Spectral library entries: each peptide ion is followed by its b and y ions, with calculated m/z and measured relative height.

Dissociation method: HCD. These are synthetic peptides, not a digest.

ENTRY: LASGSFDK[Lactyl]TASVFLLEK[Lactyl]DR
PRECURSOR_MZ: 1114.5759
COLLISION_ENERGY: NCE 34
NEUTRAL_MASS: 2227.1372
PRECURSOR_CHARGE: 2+
#	Product m/z	Relative	annotation
1	175.119	0.58	y1
2	185.128	0.11	b2
3	272.160	0.08	b3
4	290.146	0.12	y2
5	329.182	0.06	b4
6	416.214	0.05	b5
7	490.262	0.30	y3
8	619.305	0.34	y4
9	678.309	0.07	b7
10	732.389	0.39	y5
11	845.473	0.38	y6
12	992.541	0.76	y7
13	1022.515	0.07	y17²⁺
14	1091.609	0.33	y8
15	1178.642	0.73	y9
16	1249.679	0.89	y10
17	1350.726	1.00	y11
18	1550.842	0.31	y12
19	1665.869	0.32	y13
20	1812.938	0.14	y14

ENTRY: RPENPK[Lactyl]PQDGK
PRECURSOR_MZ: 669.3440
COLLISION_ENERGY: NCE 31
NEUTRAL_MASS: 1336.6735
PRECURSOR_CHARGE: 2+
#	Product m/z	Relative	annotation
1	147.113	0.20	y1
2	204.134	0.78	y2
3	254.161	0.12	b2
4	319.161	0.38	y3
5	383.204	0.13	b3
6	397.711	0.02	b6²⁺
7	446.238	0.01	b7²⁺
8	447.220	0.05	y4
9	497.247	0.17	b4
10	544.273	0.89	y5
11	567.781	0.01	b9²⁺
12	591.293	0.02	y10²⁺
13	594.299	0.06	b5
14	596.291	0.02	b10²⁺
15	744.389	0.03	y6
16	794.416	1.00	b6
17	841.441	0.09	y7
18	891.468	0.03	b7
19	955.484	0.04	y8
20	1019.527	0.15	b8
21	1084.527	0.01	y9
22	1134.554	0.34	b9
23	1181.580	0.05	y10
24	1191.575	0.07	b10

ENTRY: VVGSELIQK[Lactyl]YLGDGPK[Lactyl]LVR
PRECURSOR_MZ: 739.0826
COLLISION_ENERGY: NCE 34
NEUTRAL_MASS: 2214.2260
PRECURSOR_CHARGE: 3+
#	Product m/z	Relative	annotation
1	175.119	0.20	y1
2	199.144	0.17	b2
3	256.166	0.02	b3
4	274.187	0.12	y2
5	342.724	0.10	y5²⁺
6	343.198	0.01	b4
7	371.235	0.08	y6²⁺
8	387.271	0.11	y3
9	472.240	0.03	b5
10	513.795	0.05	b9²⁺
11	513.801	0.05	y9²⁺
12	585.324	0.12	b6
13	587.388	0.05	y4
14	684.440	0.17	y5
15	698.408	0.11	b7
16	741.462	0.79	y6
17	826.467	0.13	b8
18	856.489	0.19	y7
19	913.510	1.00	y8
20	1026.583	0.57	b9
21	1026.594	0.57	y9
22	1189.646	0.27	b10
23	1189.658	0.27	y10
24	1389.774	0.08	y11
25	1517.832	0.05	y12
26	1630.916	0.02	y13

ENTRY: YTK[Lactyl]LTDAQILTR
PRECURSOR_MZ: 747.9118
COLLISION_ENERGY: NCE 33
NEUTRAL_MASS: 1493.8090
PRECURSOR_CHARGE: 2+
#	Product m/z	Relative	annotation
1	175.119	0.09	y1
2	265.118	0.04	b2
3	276.167	0.07	y2
4	389.251	0.11	y3
5	465.234	0.16	b3
6	502.335	0.06	y4
7	578.318	0.02	b4
8	615.856	0.02	y10²⁺
9	630.393	0.09	y5
10	666.380	0.01	y11²⁺
11	679.366	0.01	b5
12	701.430	0.35	y6
13	816.457	0.29	y7
14	865.430	0.01	b7
15	917.505	1.00	y8
16	1030.589	0.78	y9
17	1230.705	0.28	y10
18	1331.753	0.02	y11

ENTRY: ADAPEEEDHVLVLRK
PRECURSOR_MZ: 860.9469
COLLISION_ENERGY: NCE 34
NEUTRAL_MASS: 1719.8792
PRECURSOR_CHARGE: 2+
#	Product m/z	Relative	annotation
1	147.113	0.15	y1
2	303.214	0.09	y2
3	416.298	0.33	y3
4	432.793	0.07	y7²⁺
5	515.366	0.19	y4
6	619.349	0.30	y10²⁺
7	628.450	0.33	y5
8	727.519	0.24	y6
9	732.396	1.00	y12²⁺
10	767.915	0.27	y13²⁺
11	864.578	0.62	y7
12	979.605	0.30	y8
13	1108.647	0.23	y9
14	1237.690	0.27	y10
15	1366.733	0.23	y11
16	1463.785	0.42	y12

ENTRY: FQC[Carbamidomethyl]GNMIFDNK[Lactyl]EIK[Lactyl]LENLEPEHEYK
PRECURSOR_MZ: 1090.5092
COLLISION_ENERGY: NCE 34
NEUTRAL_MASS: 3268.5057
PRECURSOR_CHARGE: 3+
#	Product m/z	Relative	annotation
1	147.113	0.11	y1
2	276.134	0.40	b2
3	310.176	0.09	y2
4	439.219	0.03	y3
5	493.186	0.12	b4
6	576.278	0.20	y4
7	802.373	1.00	y6
8	931.416	0.17	y7
9	1044.500	0.15	y8
10	1158.543	0.20	y9
11	1287.585	0.26	y10
12	1400.669	0.32	y11
13	1600.785	0.19	y12
14	1713.869	0.10	y13

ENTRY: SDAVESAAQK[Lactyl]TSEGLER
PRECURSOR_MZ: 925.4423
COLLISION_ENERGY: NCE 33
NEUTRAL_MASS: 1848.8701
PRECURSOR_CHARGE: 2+
#	Product m/z	Relative	annotation
1	175.119	0.31	y1
2	203.066	0.24	b2
3	274.103	1.00	b3
4	304.162	0.10	y2
5	373.172	0.19	b4
6	474.267	0.37	y4
7	502.214	0.14	b5
8	589.246	0.07	b6
9	603.310	0.07	y5
10	660.284	0.07	b7
11	690.342	0.29	y6
12	731.321	0.06	b8
13	791.389	0.58	y7
14	991.505	0.59	y8
15	1059.495	0.07	b10
16	1119.564	0.58	y9
17	1190.601	0.91	y10
18	1261.638	0.53	y11
19	1348.670	0.87	y12
20	1477.713	0.57	y13